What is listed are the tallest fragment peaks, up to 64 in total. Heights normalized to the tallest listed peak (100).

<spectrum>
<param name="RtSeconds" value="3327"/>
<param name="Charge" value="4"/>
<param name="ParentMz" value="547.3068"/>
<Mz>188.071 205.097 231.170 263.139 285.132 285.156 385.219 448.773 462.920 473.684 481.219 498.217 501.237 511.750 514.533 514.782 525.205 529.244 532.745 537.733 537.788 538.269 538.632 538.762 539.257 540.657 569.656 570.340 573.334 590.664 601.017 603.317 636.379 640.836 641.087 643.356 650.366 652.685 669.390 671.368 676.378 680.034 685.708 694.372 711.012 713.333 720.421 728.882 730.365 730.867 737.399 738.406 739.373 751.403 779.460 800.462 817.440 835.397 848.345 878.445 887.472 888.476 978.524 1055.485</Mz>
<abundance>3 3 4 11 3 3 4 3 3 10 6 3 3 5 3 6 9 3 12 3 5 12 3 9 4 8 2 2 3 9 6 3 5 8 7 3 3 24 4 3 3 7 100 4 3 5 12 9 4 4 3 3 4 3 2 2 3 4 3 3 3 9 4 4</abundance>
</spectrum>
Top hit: IQAGHHNTIVTITNIRGEVL - 0.75
Matched peaks: y2 at 231.170; b13+++ at 462.920; b15+++ at 538.632; y5 at 573.334; b16+++ at 590.664; b12++ at 643.356; b18+++ at 652.685; y6-NH3 at 669.390; b19+++ at 685.708; y7 at 800.462; b18++ at 978.524

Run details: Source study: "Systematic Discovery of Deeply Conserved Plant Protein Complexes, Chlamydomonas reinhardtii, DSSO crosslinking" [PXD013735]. The sample is from Chlamydomonas reinhardtii. Native lysate fractionated on BioSep SEC-s-4000; fractions crosslinked with 0.5 mM DSSO for 1 h, ultrafiltered, reduced/alkylated, digested with trypsin or chymotrypsin, C18 desalted; Orbitrap Fusion Lumos, 135 min data-dependent MS2 (CID) and MS3 (HCD) crosslink method. Experimental condition: run type: fraction series; strain: UTEX 90; material: whole-cell native extract; treatment: DSSO crosslinking (0.5 mM, 1 hour); extract: size exclusion chromatography fraction of native extract; fraction: SEC fraction 14. Digested with chymotrypsin. Tandem mass spectra were obtained on Orbitrap Fusion Lumos by means of CID fragmentation.